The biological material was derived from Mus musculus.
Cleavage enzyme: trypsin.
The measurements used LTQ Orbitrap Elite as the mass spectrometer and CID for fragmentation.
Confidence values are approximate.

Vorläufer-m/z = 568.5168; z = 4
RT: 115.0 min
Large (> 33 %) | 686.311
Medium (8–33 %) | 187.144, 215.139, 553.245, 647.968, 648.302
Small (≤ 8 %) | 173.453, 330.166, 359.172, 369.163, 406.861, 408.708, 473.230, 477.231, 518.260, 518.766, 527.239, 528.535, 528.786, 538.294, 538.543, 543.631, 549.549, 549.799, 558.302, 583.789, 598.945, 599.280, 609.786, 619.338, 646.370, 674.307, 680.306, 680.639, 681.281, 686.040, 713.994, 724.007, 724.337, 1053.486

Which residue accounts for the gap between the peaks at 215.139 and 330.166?
The distance between the peaks is 115.027, which fits the residue mass of aspartate (D), 115.027.

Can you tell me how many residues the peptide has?
Residues: 19.

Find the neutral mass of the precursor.
2270.038 Da, obtained as 4 × (m/z − 1.00728).

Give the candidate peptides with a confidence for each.
TLDFGKFDEIC(cam)EVGYQHGR (prob. 99%)

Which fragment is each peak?
359.172 = y6^2, 408.708 = y7^2, 473.230 = y8^2, 553.245 = y9^2, 369.163 = y9^3, 609.786 = y10^2, 406.861 = y10^3, 674.307 = y11^2, 598.945 = y15^3, 647.968 = y16^3, 686.311 = y17^3, 724.007 = y18^3, 215.139 = b2, 330.166 = b3, 477.231 = b4, 1053.486 = b9, 583.789 = b10^2, 680.639 = b17^3, 187.144 = a2, 599.280 = y15^3 isotope, 648.302 = y16^3 isotope, 724.337 = y18^3 isotope

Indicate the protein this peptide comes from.
Patatin-like phospholipase domain-containing protein 7 (Pnpla7, A2AJ88), residues 1202 to 1220.

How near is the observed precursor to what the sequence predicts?
The error is -2.0 ppm relative to the theoretical m/z of 568.5179.

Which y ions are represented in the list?
y6, y7, y8, y9, y10, y11, y15, y16, y17 and y18.

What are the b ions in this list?
b2, b3, b4, b9, b10 and b17.